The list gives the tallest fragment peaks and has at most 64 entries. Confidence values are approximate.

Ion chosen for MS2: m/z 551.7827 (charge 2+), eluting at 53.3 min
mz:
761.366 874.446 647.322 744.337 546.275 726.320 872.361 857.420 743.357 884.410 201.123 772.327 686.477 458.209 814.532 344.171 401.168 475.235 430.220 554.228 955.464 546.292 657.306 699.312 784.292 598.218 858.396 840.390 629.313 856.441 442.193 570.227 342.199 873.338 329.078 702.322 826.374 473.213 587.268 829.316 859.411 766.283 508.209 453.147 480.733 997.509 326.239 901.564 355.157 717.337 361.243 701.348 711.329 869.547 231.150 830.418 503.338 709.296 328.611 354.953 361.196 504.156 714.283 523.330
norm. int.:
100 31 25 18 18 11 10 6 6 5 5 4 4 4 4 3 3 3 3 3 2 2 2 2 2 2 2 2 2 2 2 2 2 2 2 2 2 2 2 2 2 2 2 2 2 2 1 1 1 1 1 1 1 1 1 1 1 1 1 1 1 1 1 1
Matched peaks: a2+ at 201.123, b3+ at 342.199, y2-NH3+ at 344.171, y2+ at 361.196, y3-NH3+ at 458.209, internal-TANW at 473.213, y3+ at 475.235, y4+ at 546.275, y5-H2O+ at 629.313, y5+ at 647.322, y6-H2O+ at 743.357, y6-NH3+ at 744.337, y6+ at 761.366, y7-H2O+ at 856.441, y7-NH3+ at 857.420, y7+ at 874.446
Ranking:
1. DLINTANWR, confident
Calculated monoisotopic mass: 1101.5567 Da
Precursor mass error: -5.3 ppm
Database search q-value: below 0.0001
Observed mass: 1101.551 Da
Residues the ladder does not order: D1-L2, W8-R9

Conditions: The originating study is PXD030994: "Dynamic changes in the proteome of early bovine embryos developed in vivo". The specimen is from Bos taurus. The sample: strain: Holstein (donor dams); material: pooled embryos; setting: developed in vivo; time: 8-12 cell stage. The proteins were cleaved with trypsin. For these measurements the instrument was timsTOF Pro.